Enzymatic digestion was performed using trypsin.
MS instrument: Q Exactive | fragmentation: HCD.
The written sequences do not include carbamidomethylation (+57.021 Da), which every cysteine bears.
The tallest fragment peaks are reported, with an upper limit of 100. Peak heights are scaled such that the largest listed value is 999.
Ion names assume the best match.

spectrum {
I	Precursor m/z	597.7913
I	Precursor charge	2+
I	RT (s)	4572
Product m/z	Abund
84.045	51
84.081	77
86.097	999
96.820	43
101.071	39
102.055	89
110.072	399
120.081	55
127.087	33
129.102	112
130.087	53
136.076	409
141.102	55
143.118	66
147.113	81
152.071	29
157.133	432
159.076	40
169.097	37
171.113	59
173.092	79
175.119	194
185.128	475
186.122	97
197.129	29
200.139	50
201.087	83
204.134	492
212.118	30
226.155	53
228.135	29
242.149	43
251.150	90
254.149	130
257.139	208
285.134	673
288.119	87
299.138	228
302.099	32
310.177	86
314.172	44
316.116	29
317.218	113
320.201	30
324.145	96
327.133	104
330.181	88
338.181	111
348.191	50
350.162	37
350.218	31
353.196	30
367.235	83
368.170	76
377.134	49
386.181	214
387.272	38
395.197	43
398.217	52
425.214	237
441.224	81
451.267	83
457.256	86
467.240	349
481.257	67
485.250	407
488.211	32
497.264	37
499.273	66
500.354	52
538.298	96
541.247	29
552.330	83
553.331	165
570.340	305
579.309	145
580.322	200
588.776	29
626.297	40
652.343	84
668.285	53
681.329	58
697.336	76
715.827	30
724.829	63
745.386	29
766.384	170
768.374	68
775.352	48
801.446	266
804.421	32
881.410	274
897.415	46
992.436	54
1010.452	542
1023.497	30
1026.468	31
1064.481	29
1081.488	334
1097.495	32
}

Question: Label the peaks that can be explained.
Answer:
y1+ 175.119
y2+ 338.181
y3+ 425.214
y4+ 538.298
y5+ 652.343
y6+ 766.384
y7+ 881.410
y8+ 1010.452
y9+ 1081.488
y9++ 541.247
b2+ 185.128
b3+ 314.172
y8-H2O+ 992.436
a2+ 157.133
int AED 316.116
imm E-H2O 84.045
imm L/I 86.097
imm E 102.055
imm Y 136.076

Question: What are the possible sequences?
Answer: IAEDNNLSYR
Reliability: 0.99

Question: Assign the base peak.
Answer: That peak, m/z 86.097, is imm L/I: the immonium ion of leucine or isoleucine.

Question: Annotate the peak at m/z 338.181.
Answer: m/z 338.181 corresponds to y2+, i.e. the last 2 residues (YR), charge 1+.

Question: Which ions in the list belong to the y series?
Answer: y1, y2, y3, y4, y5, y6, y7, y8 and y9.

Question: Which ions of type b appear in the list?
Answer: b2 and b3.